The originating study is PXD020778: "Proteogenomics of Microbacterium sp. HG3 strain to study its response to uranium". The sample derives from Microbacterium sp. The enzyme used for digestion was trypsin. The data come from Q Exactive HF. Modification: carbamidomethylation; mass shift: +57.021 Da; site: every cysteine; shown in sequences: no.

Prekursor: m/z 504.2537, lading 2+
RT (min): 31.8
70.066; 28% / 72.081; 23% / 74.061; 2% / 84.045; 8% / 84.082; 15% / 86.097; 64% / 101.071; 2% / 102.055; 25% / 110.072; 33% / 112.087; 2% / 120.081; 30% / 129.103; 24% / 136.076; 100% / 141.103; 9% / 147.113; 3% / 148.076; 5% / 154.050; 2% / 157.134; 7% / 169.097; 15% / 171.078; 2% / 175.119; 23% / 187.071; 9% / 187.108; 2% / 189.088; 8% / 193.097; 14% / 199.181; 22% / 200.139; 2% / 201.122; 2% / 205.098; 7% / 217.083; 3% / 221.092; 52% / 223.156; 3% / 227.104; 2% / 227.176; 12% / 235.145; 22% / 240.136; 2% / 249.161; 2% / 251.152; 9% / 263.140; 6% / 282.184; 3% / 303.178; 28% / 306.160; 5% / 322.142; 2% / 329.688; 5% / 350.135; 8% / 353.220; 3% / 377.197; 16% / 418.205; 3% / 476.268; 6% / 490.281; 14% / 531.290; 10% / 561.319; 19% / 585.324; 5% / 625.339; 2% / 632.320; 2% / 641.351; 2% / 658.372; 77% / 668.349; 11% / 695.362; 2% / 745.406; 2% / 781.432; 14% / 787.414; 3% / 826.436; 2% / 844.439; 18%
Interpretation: YGEPAIAMR
Posterior probability: 99%
Not ruled out: none close
PTMs: none
Monoisotopic mass: 1006.4906 Da
Error: +2.2 ppm
Intensity explained: 61%
Bond coverage: 8 of 8
Order not shown by the fragments: none
What each peak is: y1 at 175.119; y2 at 306.160; y3 at 377.197; y4 at 490.281; y5 at 561.319; y6 at 658.372; y6 2+ at 329.688; y7 at 787.414; y8 at 844.439; b2 at 221.092; b3 at 350.135; y6-NH3 at 641.351; a2 at 193.097; a3 at 322.142; int. PA-CO at 141.103; int. PA at 169.097; int. GE at 187.071; int. EP at 227.104; int. PAI at 282.184; int. PAIA at 353.220; imm(P) at 70.066; imm(E-H2O) at 84.045; imm(L/I) at 86.097; imm(E) at 102.055; imm(R-NH3) at 112.087; imm(Y) at 136.076